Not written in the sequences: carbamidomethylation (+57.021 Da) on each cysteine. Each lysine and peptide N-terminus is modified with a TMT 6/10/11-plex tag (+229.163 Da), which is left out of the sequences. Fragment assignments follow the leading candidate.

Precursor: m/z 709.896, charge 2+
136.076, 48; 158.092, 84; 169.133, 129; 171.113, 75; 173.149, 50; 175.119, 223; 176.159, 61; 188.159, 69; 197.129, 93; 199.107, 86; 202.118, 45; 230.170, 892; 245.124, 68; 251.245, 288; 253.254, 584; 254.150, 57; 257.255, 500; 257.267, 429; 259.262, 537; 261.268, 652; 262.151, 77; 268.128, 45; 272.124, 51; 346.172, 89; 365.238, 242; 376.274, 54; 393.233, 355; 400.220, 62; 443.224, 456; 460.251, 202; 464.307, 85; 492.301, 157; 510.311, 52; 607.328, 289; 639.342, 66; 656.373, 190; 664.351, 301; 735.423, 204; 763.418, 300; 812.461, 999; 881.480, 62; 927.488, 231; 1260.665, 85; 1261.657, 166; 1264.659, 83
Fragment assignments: y8 812.461, whole tag 230.170, y4-NH3 443.224, b1 393.233, b4 664.351, b5 763.418, b3 607.328, a1 365.238, y9 927.488, y1 175.119, a5 735.423, y4 460.251, y6 656.373, b2 492.301, internal VP-CO 169.133, internal VP 197.129, y3-NH3 346.172, internal PT 199.107, a2 464.307, y1-NH3 158.092, y2 262.151, internal PT-CO 171.113, y2-NH3 245.124, y6-NH3 639.342, internal GVP 254.150, internal VN(+0.98)G 272.124, imm Y 136.076
Sequence: YVN(+0.98)GVPVPTSR
Match confidence: 99%
Mods: deamidation on N3
Calculated mass: 1417.7768 Da
Explained intensity: 61%
Bond coverage: 8 of 10
Organism: Mytilus galloprovincialis
Measured neutral mass: 1417.777 Da
Stretches of unproven order: P6-V7, P8-T9

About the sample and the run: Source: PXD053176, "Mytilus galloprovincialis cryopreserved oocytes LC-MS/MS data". The sample analysed here came from Mytilus galloprovincialis. Recorded for this sample: material: oocytes; multiplexed conditions: seawater control, DMSO 1.5 M, ethylene glycol 1.5 M, each cryoprotectant with flash freezing or monitored slow freezing; fraction: 3. Proteolytic enzyme: trypsin. Instrument | LTQ Orbitrap Elite.